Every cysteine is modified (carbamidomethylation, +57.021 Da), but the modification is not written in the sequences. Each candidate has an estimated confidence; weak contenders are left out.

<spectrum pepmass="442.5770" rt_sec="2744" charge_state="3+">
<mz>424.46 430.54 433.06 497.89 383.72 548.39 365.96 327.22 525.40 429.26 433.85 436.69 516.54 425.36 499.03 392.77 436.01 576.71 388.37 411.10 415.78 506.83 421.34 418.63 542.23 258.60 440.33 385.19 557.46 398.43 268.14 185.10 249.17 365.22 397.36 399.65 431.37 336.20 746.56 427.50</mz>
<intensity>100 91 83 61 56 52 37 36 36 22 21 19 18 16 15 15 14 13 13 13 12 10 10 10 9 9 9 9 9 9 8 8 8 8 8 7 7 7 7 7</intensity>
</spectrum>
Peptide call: ETTDLLHKVNR
Confidence in the match: 99%
Runners-up: none in contention
Chemical formula: C56H96N18O19
Theoretical neutral mass: 1324.7099 Da
Precursor error: -0.6 ppm
From protein: UPF0478 protein SAV1739 (SAV1739, Q99TC5)
Observed mass: 1324.709 Da
Residues whose order the peaks leave open: E1-T2, V9-N10
Marked peaks: y8^2+ at 497.89 | y6^2+ at 383.72 | y9^2+ at 548.39 | y9^3+ at 365.96 | y5^2+ at 327.22 | parent-18^3+ at 436.69 | y4 at 516.54 | b10^2+ at 576.71 | y3 at 388.37 | b5-18 at 542.23 | y7^2+ at 440.33

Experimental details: The sample originates from Staphylococcus aureus subsp. aureus str. Newman. Glass-bead lysis, TCEP reduction, iodoacetamide alkylation, tryptic in-solution digest, C18 ZipTip desalting; nanoLC (20 cm C18, 180 min acetonitrile gradient) on Orbitrap Elite/Velos Pro, full scan at 60,000 resolution, top-20 CID MS/MS in ion trap. The peptides come from proteins digested with trypsin. Which fragmentation method? CID. Fragment tolerance: 0.5 m/z.